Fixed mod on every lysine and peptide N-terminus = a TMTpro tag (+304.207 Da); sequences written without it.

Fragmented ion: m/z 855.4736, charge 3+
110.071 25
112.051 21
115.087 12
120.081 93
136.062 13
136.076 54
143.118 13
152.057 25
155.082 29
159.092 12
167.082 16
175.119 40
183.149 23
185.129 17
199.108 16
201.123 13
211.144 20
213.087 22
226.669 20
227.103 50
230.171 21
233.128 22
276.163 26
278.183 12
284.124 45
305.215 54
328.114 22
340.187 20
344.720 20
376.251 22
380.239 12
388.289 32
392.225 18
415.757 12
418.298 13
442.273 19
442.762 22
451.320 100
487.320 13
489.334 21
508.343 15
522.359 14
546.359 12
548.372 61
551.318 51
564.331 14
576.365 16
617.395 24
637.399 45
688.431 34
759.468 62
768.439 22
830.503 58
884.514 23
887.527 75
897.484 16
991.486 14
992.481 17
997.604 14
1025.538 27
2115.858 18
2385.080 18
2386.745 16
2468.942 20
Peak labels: 159.092 = imm. W, 284.124 = int GPE, 305.215 = intact tag, 340.187 = int PEL, 376.251 = b1, 451.320 = y1, 489.334 = b2, 546.359 = b3, 617.395 = b4, 637.399 = y2, 688.431 = b5, 759.468 = b6, 768.439 = y3, 830.503 = b7, 887.527 = b8, 897.484 = y4, 1025.538 = y5
Match: ALGAAAAGPELAELQEMWK [0.99]
Modifications: only the fixed ones; Formula: C103[13C]14H188N24[15N]4O33S; Monoisotopic mass: 2563.3965 Da; Precursor error: +0.9 ppm; Intensity explained: 37%; Bonds covered: 13 of 18; Source protein: Spectrin beta chain, non-erythrocytic 2 (SPTBN2, O15020); Protein's organism: Homo sapiens; Measured neutral mass: 2563.399 Da; Residues whose order the peaks leave open: P9-L14

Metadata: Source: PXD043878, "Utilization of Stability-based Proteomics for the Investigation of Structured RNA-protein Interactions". Sample source (organism): Homo sapiens. Sample details: strain: LNCaP; material: nuclear lysate. Proteolytic enzyme: trypsin. Mass spectrometer Orbitrap Exploris 480, fragmentation HCD.